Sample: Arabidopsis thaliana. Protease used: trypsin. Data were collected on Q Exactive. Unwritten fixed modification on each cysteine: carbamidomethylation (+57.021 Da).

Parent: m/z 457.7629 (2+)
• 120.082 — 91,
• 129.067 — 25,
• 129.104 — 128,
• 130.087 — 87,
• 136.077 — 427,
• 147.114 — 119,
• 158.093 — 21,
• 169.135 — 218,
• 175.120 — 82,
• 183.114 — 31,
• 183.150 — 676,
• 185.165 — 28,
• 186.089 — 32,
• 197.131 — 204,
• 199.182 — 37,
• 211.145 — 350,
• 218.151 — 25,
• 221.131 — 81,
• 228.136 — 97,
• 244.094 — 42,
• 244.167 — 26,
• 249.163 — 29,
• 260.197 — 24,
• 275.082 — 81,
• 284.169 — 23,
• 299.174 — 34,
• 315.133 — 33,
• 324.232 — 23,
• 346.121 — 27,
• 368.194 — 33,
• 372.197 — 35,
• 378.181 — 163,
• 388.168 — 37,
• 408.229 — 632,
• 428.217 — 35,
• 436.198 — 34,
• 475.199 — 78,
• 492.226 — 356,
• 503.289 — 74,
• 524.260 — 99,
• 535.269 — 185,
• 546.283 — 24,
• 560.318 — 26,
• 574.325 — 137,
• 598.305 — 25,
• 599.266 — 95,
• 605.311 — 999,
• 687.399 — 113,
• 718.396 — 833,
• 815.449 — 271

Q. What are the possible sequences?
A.
1. VPLINCAK [high, 99%]

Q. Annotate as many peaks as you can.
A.
* 147.114 = y1
* 218.151 = y2
* 378.181 = y3
* 492.226 = y4
* 605.311 = y5
* 718.396 = y6
* 815.449 = y7
* 408.229 = y7^2
* 197.131 = b2
* 129.104 = y1-18
* 130.087 = y1-17
* 475.199 = y4-17
* 169.135 = a2
* 183.150 = int. PL-28
* 211.145 = int. PL
* 228.136 = int. IN
* 275.082 = int. NC
* 324.232 = int. PLI
* 346.121 = int. NCA
* 388.168 = int. INC
* 598.305 = int. PLINC

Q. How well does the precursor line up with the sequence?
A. m/z (calc) = 457.7600; error = +6.3 ppm.

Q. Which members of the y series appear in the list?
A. y1, y2, y3, y4, y5, y6 and y7.

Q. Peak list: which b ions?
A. b2.

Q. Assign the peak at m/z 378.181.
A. mz=378.181; ion=y3; description=the last 3 residues (CAK), charge 1+